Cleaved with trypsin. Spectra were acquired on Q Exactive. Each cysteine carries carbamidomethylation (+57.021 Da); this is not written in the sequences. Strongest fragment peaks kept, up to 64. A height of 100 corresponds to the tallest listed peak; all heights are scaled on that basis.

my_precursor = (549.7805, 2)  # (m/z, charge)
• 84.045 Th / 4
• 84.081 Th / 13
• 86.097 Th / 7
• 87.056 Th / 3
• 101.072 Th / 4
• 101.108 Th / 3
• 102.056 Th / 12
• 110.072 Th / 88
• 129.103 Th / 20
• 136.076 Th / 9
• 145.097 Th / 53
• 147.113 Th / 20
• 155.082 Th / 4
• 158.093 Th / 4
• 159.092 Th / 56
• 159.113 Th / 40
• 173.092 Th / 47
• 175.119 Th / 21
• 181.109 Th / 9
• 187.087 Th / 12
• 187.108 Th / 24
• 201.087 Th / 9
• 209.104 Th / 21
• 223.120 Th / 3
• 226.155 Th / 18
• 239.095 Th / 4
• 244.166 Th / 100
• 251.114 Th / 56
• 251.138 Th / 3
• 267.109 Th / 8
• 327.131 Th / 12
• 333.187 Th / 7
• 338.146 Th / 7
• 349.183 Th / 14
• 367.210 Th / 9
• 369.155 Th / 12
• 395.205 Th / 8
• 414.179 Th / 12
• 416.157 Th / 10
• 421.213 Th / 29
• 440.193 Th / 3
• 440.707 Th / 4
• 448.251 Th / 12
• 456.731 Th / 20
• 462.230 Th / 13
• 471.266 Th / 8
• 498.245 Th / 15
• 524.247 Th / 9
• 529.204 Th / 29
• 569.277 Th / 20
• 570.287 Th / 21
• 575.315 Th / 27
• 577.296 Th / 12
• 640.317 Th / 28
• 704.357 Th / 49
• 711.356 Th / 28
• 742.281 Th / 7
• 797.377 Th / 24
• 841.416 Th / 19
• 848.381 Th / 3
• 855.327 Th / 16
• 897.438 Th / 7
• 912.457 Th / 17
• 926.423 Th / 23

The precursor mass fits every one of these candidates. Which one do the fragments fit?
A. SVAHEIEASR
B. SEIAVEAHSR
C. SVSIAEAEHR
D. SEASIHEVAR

A = SVAHEIEASR. b and y ions with a match: 12 for A, 1 for B, 4 for C and 1 for D.

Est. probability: 0.99
Annotation:
  110.072 immonium H
  704.357 y6
  159.113 a2
  421.213 y7++
  575.315 y5
  187.108 b2
  175.119 y1
  456.731 y8++
  841.416 y7
  912.457 y8
  462.230 y4
  102.056 immonium E
  524.247 b5
  367.210 a4
  395.205 b4
  333.187 y3
  86.097 immonium L/I
  338.146 int(AHE)
  84.045 immonium E-H2O
  158.093 y1-NH3